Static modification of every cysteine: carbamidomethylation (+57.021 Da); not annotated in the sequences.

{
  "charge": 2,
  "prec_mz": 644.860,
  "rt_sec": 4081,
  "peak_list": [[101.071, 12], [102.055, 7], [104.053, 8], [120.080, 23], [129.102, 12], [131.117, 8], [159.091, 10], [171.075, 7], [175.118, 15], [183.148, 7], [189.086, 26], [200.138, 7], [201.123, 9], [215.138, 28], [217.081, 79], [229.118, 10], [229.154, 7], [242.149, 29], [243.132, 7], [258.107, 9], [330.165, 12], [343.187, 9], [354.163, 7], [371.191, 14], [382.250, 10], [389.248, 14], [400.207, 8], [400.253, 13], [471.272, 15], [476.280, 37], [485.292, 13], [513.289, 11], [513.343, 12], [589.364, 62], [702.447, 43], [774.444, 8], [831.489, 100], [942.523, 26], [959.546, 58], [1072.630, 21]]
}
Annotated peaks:
m/z 101.071: imm Q
m/z 102.055: imm E
m/z 175.118: y(1)
m/z 189.086: a(2)
m/z 201.123: internal LS
m/z 215.138: internal TI
m/z 217.081: b(2)
m/z 242.149: internal LQ
m/z 243.132: internal EL
m/z 258.107: internal QE
m/z 330.165: b(3)
m/z 371.191: internal ELQ
m/z 389.248: y(3)
m/z 471.272: y(8)-H2O^2
m/z 476.280: y(4)
m/z 589.364: y(5)
m/z 702.447: y(6)
m/z 831.489: y(7)
m/z 942.523: y(8)-NH3
m/z 959.546: y(8)
m/z 1072.630: y(9)
First choice: SELQEILSTIR [99%]
Modifications: none
Calculated mass: 1287.7034 Da
Matched intensity: 76%
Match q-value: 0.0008
Neutral mass: 1287.705 Da

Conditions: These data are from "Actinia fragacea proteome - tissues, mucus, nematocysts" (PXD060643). The sample originates from Actinia fragacea. Recorded for this sample: extract: SDT buffer protein extract, trypsin digest. Digestion protease: trypsin. The spectra were recorded on Q Exactive HF.